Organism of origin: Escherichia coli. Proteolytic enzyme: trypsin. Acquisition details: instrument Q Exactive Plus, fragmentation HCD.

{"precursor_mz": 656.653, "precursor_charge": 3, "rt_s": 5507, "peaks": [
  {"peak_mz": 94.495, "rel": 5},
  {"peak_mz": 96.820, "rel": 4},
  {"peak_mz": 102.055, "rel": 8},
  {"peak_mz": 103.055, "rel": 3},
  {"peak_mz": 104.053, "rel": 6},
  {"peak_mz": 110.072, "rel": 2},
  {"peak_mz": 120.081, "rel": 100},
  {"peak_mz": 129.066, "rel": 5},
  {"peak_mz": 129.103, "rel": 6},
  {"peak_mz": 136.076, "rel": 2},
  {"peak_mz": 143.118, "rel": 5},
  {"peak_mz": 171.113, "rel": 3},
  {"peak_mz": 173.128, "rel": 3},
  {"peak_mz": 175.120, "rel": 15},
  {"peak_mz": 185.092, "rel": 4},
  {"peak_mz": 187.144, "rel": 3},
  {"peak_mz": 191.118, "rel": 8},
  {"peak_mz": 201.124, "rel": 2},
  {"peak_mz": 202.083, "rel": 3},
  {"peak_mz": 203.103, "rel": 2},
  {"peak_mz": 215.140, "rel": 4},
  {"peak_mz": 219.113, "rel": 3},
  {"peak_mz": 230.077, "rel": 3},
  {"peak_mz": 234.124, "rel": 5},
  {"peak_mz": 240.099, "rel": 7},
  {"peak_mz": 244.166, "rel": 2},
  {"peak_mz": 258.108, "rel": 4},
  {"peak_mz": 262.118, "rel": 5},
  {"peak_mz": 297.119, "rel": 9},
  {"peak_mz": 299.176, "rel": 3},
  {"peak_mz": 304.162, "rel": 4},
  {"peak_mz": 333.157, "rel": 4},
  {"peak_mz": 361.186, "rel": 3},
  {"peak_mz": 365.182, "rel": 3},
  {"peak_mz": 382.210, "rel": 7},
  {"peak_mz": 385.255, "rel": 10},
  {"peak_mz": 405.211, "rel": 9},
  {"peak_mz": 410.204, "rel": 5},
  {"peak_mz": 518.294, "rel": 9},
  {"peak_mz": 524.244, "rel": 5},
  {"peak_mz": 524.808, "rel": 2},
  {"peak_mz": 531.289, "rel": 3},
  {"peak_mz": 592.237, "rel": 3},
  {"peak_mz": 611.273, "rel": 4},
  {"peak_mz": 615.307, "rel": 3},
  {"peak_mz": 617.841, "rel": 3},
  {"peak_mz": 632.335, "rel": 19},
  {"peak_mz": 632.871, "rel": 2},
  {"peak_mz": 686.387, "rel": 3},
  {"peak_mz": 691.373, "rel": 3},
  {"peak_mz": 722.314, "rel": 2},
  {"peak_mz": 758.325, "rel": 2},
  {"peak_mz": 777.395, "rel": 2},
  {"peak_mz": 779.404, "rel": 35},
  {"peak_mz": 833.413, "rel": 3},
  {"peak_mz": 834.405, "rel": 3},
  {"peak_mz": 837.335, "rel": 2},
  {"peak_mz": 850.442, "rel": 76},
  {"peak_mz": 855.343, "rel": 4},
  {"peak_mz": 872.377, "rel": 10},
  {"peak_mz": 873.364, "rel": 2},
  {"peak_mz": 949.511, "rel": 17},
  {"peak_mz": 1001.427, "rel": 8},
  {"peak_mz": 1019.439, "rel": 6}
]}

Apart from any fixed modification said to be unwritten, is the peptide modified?
Modifications to report: none.

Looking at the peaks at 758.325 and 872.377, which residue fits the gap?
Observed difference: 114.052. Matching residue: asparagine (N). Residue mass: 114.043.

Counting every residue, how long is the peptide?
The peptide has 17 residues.

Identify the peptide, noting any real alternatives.
EQGLNSENFVAFNLTER [near certain]

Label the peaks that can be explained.
  120.081 immonium F
  850.442 y7
  779.404 y6
  632.335 y5
  949.511 y8
  175.120 y1
  872.377 b8
  405.211 y3
  518.294 y4
  297.119 b3-H2O
  102.055 a1
  191.118 int AF-CO
  1001.427 b9-H2O
  240.099 b2-H2O
  1019.439 b9
  143.118 int GL-CO
  524.244 b5-H2O
  410.204 b4-H2O
  262.118 int NF
  234.124 int NF-CO
  333.157 int AFN
  855.343 b8-NH3
  215.140 int LT
  611.273 b6-H2O
  304.162 y2
  258.108 b2
  833.413 y7-NH3
  615.307 y5-NH3
  187.144 int LT-CO
  171.113 int GL
  361.186 int NFV
  219.113 int AF
  202.083 int NS
  758.325 b7

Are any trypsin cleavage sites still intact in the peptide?
It has none.

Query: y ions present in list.
y1, y2, y3, y4, y5, y6, y7 and y8.

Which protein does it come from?
Phosphoenolpyruvate carboxykinase (ATP) (pckA, Q8X733), residues 182 to 198.